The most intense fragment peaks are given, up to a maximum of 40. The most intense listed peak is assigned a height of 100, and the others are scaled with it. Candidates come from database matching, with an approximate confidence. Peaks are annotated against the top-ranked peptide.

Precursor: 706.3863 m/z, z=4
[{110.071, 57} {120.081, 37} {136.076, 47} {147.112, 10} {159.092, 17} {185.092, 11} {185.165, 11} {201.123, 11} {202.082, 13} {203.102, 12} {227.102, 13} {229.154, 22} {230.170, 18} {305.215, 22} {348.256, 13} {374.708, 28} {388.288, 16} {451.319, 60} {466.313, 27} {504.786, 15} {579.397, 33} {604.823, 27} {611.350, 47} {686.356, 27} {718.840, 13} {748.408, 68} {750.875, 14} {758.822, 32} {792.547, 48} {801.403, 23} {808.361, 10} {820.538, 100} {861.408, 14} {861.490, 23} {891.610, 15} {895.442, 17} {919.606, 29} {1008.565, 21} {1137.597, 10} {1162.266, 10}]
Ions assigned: 110.07 immonium H | 120.08 immonium F | 136.08 immonium Y | 185.09 TT-18 internal | 202.08 NS internal | 203.10 TT internal | 305.22 intact tag | 374.71 y3^2 | 451.32 y1 | 466.31 b4 | 504.79 y5^2 | 579.40 b5 | 604.82 y7^2 | 611.35 y2 | 686.36 y8^2 | 748.41 y3 | 750.88 y9^2 | 792.55 a7 | 801.40 y10^2 | 820.54 b7 | 861.49 y4 | 891.61 a8 | 895.44 y12^2 | 919.61 b8 | 1008.57 y5 | 1137.60 y6
Candidate sequences:
#1 RPLVLQLVNSTTEYAEFLHC[+57.0215]K[+304.2071]	very strong
PTMs: carbamidomethylation on C20 and a TMTpro tag on K21
Molecular formula: C121[13C]7H205N31[15N]2O36S
Theoretical neutral mass: 2821.5121 Da
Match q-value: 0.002
Protein: Dynamin-1 (Dnm1, P21575)
Organism: Rattus norvegicus
Precursor neutral mass: 2821.516 Da
Order not shown by the fragments: R1-V4, Q6-L7, S10-T11

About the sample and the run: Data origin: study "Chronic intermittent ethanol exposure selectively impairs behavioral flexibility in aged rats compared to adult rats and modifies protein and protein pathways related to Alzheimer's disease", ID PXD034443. The sample material stems from Rattus norvegicus. The sample: material: hippocampus; time: young adult (8 weeks old at start); extract: phosphopeptide enrichment; tmt mix: ethanol gavage and water gavage rats; fraction: 3. The digestion used trypsin. Spectrometer: Q Exactive HF.